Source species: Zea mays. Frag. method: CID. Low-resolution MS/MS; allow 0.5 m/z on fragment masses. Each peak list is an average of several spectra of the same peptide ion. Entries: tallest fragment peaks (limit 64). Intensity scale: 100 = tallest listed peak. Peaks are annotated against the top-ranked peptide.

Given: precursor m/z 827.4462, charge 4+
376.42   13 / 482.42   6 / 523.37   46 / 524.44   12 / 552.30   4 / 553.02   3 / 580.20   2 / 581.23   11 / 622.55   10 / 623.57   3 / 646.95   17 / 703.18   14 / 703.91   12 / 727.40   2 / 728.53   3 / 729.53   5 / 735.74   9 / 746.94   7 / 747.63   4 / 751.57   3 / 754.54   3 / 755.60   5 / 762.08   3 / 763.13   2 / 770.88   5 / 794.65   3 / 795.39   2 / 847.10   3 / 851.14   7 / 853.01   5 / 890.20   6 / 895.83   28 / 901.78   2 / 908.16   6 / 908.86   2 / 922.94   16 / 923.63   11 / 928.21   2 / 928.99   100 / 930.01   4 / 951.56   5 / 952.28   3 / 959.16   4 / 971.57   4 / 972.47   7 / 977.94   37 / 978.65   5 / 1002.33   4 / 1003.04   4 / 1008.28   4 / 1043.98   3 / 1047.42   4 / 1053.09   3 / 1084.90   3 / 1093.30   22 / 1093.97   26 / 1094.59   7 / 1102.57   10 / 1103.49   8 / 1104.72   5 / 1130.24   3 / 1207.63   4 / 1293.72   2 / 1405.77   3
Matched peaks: y1+ = 376.42, y2+ = 523.37, y3+ = 622.55, y4+ = 751.57, y14++ = 851.14, y15++ = 908.16, y16++ = 951.56, y17++ = 1008.28, b9++ = 646.95, b10+ = 1405.77, b15++ = 959.16, b17++ = 1053.09, b18++ = 1102.57, y2+ 13C = 524.44, y3+ 13C = 623.57
Shortlist: {"[+229.1629]-YC[+57.0215]PNALVNMISNPVNSTVPIAAEVFK[+229.1629]": "90%"}
Modifications: a TMT 6/10/11-plex tag on the N-terminus, carbamidomethylation on C2 and a TMT 6/10/11-plex tag on K26
Monoisotopic mass: 3305.7558 Da